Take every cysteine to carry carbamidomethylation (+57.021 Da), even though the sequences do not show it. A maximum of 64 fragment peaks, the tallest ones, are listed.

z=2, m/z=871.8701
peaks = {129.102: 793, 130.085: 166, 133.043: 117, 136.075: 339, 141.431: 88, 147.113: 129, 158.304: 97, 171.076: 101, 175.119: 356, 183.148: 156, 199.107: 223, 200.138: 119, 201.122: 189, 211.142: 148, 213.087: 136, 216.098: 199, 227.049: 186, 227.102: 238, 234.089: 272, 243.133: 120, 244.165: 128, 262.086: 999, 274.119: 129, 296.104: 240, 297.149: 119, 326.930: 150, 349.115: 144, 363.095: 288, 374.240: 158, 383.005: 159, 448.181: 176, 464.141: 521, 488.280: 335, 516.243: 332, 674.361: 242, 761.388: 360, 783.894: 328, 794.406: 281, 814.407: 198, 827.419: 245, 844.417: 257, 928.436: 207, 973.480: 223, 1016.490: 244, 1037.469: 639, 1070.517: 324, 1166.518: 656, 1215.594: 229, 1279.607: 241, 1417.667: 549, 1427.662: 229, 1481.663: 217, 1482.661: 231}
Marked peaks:
y1-H2O: 129.10
y1-NH3: 130.09
Imm-C(cam): 133.04
y1: 147.11
a2: 234.09
b2: 262.09
b3: 349.12
int. CSD: 363.10
y3: 374.24
b4: 464.14
y4: 488.28
y5: 674.36
y6: 761.39
y8: 1037.47
y9: 1166.52
y10-CH4SO: 1215.59
y10: 1279.61
y12: 1481.66
y12 iso1: 1482.66
Match: TCSDLEEM[+15.9949]SWNNLK
Estimated confidence: 0.99
Mass error: -1.8 ppm
Backbone bonds with an ion: 10 of 13
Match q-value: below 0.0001
Neutral mass: 1741.726 Da

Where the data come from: Species: Mytilus edulis. The digestion used trypsin. The mass spectrometer was Q Exactive.